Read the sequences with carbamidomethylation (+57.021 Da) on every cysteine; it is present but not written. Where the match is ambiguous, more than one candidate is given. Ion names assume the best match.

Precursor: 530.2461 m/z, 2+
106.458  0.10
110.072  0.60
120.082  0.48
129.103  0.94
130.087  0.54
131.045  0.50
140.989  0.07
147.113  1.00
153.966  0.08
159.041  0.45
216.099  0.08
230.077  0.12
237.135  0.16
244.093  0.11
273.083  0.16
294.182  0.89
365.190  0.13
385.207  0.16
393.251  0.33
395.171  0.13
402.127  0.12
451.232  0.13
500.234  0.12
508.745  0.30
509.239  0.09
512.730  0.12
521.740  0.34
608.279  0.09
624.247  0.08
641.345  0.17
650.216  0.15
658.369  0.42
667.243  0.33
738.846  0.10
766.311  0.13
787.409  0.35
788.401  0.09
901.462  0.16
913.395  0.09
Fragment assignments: 147.11 (y1 +K); 294.18 (y2 +F); 393.25 (y3 +V); 658.37 (y5 +QH); 787.41 (y6 +E); 901.46 (y7 +N); 451.23 (y7²⁺); 159.04 (b1 +[Carbamyl]-D); 273.08 (b2 +N); 402.13 (b3 +E); 667.24 (b5 +QH); 766.31 (b6 +V); 129.10 (y1-H2O); 130.09 (y1-NH3); 641.35 (y5-NH3); 385.21 (y6-H2O²⁺); 650.22 (b5-NH3); 131.05 (a1); 521.74 (parent-NH3²⁺); 216.10 (internal NE-CO); 237.14 (internal HV); 244.09 (internal NE); 395.17 (internal EQH); 110.07 (immonium H); 120.08 (immonium F)
Sequences that fit: {"[Carbamyl]-DNEQHVFK": "high, 99%"}
Mods: carbamylation on the N-terminus
Molecular formula: C45H66N14O16
Theoretical neutral mass: 1058.4781 Da
Precursor error: -0.4 ppm
Matched intensity: 85%
Taxon: Homo sapiens
Observed mass: 1058.478 Da
Stretches of unproven order: Q4-H5

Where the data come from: Taxonomy: Homo sapiens. Proteins were digested with trypsin. How were the ions fragmented? By HCD.